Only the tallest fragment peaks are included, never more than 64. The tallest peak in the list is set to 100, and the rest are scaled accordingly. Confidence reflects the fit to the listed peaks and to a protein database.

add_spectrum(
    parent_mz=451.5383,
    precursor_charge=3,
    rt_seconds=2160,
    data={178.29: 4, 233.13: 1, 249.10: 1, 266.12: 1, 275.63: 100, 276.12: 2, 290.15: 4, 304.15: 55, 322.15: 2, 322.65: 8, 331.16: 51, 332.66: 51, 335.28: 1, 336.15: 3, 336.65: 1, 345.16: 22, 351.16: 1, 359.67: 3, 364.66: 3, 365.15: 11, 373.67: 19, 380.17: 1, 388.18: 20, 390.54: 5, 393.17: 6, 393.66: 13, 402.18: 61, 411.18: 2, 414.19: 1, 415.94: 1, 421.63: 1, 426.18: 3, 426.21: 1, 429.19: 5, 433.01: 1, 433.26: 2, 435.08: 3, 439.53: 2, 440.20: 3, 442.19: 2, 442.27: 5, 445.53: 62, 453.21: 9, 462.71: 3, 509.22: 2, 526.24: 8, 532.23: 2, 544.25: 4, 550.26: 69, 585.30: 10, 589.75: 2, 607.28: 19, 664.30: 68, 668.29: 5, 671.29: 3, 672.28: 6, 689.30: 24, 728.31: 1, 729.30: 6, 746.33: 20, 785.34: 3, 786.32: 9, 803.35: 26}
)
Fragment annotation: {"249.10": "b2-NH3", "266.12": "b2", "275.63": "y4²⁺", "290.15": "y2", "304.15": "y5²⁺", "332.66": "y6²⁺", "336.15": "b5-H2O²⁺", "336.65": "b5-NH3²⁺", "345.16": "b5²⁺", "364.66": "b6-H2O²⁺", "365.15": "b6-NH3²⁺", "373.67": "b6²⁺", "393.17": "b7-H2O²⁺", "393.66": "b7-NH3²⁺", "402.18": "b7²⁺", "411.18": "b3-H2O", "414.19": "y7²⁺", "429.19": "b3", "442.19": "b8-NH3²⁺", "445.53": "parent-H2O³⁺", "453.21": "y3", "462.71": "y8²⁺", "509.22": "b4-NH3", "526.24": "b4", "532.23": "b9²⁺", "544.25": "y9²⁺", "550.26": "y4", "589.75": "b10²⁺", "607.28": "y5", "664.30": "y6", "671.29": "b5-H2O", "672.28": "b5-NH3", "689.30": "b5", "728.31": "b6-H2O", "729.30": "b6-NH3", "746.33": "b6", "785.34": "b7-H2O", "786.32": "b7-NH3", "803.35": "b7"}
Candidate peptides:
1) QHYPYGGPYDR | near certain
Modified residues: none | Calculated mass: 1351.5945 Da | Bond coverage: 9 of 10 | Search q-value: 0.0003 | Protein: AT-rich interactive domain-containing protein 1A (Arid1a, A2BH40) | Species: Mus musculus

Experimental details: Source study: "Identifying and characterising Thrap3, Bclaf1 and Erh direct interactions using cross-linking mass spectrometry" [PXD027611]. Source species: Mus musculus. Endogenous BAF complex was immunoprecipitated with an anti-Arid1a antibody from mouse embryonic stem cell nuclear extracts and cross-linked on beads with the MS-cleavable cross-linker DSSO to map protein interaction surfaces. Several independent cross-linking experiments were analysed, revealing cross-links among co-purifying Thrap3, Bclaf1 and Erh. Conditions of this sample: strain: mouse embryonic stem cells; material: nuclear extract; treatment: DSSO cross-linking; extract: anti-ARID1A immunoprecipitation, high-pH reversed-phase fractionated. Protease: trypsin. How were the spectra acquired? On Orbitrap Fusion Lumos, using CID.